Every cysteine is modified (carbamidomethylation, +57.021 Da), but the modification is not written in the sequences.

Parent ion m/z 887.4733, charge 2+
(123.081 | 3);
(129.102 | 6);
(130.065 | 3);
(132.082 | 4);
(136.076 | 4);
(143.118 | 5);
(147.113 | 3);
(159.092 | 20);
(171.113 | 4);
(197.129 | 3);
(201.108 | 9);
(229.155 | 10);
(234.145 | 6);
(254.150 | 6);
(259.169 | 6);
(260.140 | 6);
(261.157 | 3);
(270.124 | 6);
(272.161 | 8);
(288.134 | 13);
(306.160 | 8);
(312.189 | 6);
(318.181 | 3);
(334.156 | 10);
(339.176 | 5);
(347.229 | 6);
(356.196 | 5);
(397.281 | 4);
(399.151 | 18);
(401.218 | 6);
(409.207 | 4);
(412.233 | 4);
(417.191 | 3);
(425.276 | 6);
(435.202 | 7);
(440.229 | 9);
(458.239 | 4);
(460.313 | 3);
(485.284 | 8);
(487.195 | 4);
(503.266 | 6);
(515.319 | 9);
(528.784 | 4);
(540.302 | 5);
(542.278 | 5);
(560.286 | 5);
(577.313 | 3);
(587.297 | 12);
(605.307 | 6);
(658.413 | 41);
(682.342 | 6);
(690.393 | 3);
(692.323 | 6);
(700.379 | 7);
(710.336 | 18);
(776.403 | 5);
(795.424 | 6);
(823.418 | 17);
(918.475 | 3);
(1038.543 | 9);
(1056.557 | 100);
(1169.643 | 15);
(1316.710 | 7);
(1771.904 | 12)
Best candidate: GLTWFIPGEDPTLISK, probability 99%
Mods: none | Precursor error: -1.6 ppm | Matched intensity: 67% | Bonds covered: 10 of 15 | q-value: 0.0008 | Source protein: AAA+ ATPase domain-containing protein (LOC112289611, A0A2K1JRS8) | Neutral mass: 1772.932 Da | Residues the ladder does not order: G1-L2, P7-D10, P11-T12
Fragment ions: 147.11 y1, 234.15 y2, 347.23 y3, 460.31 y4, 658.41 y6, 1056.56 y10, 528.78 y10^2, 1169.64 y11, 1316.71 y12, 171.11 b2, 272.16 b3, 458.24 b4, 605.31 b5, 129.10 y1-18, 1038.54 y10-18, 254.15 b3-18, 440.23 b4-18, 587.30 b5-18, 700.38 b6-18, 143.12 a2, 577.31 a5, 260.14 internal-TW-28, 261.16 internal-FI, 270.12 internal-TW-18, 288.13 internal-TW, 306.16 internal-WF-28, 312.19 internal-PTL, 334.16 internal-WF, 399.15 internal-PGED, 401.22 internal-LTW, 417.19 internal-TWF-18, 425.28 internal-PTLI, 435.20 internal-TWF, 159.09 imm W

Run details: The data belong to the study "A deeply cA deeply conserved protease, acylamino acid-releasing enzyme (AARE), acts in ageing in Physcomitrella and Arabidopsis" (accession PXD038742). Sample details: organism: Physcomitrella patens. The proteins underwent trypsin digestion. For these measurements the instrument was Q Exactive.